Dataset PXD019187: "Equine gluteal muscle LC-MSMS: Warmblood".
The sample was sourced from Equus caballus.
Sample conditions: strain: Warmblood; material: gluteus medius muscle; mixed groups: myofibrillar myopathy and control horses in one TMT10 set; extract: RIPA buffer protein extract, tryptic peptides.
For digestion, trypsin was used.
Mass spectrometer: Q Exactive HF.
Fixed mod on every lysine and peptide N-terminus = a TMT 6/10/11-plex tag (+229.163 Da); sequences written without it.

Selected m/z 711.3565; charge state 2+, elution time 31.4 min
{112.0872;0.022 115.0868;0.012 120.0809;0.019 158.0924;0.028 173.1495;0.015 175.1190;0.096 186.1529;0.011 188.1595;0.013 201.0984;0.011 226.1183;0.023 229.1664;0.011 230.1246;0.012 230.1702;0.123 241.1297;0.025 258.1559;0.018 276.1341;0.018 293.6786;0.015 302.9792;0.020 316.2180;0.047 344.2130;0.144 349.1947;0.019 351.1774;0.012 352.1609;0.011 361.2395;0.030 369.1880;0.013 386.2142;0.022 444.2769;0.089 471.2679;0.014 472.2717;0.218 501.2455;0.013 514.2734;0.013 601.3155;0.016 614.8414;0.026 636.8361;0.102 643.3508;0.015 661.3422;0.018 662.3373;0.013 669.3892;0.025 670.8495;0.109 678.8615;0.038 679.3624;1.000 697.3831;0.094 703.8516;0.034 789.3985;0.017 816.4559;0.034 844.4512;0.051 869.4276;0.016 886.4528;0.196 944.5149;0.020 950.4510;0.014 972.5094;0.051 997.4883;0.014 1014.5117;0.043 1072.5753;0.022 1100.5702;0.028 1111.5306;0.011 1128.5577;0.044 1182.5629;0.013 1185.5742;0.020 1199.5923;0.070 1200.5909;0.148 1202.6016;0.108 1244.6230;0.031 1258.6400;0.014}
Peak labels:
  679.3624 precursor-CH4SO 2+
  472.2717 b2
  886.4528 y7-CH4SO
  344.2130 b1
  230.1702 intact tag
  175.1190 y1
  697.3831 b4
  444.2769 a2
  844.4512 b5
  972.5094 b6
  316.2180 a1
  1014.5117 y8-CH4SO
  816.4559 a5
  158.0924 y1-NH3
  1100.5702 b7
  669.3892 a4
  226.1183 int QP
  386.2142 y3-CH4SO
  1072.5753 a7
  112.0872 imm. R-NH3
  944.5149 a6
  120.0809 imm. F
  661.3422 y5-CH4SO
  276.1341 int QF
  258.1559 y2-CH4SO
  789.3985 y6-CH4SO
  950.4510 y7
  501.2455 int QPQF
  514.2734 y4-CH4SO
Rank 1: NQPQFQQM[Oxidation]R
Probability: 99%
Calculated monoisotopic mass: 1420.7084 Da; Precursor error: -7.0 ppm; Intensity explained: 70%; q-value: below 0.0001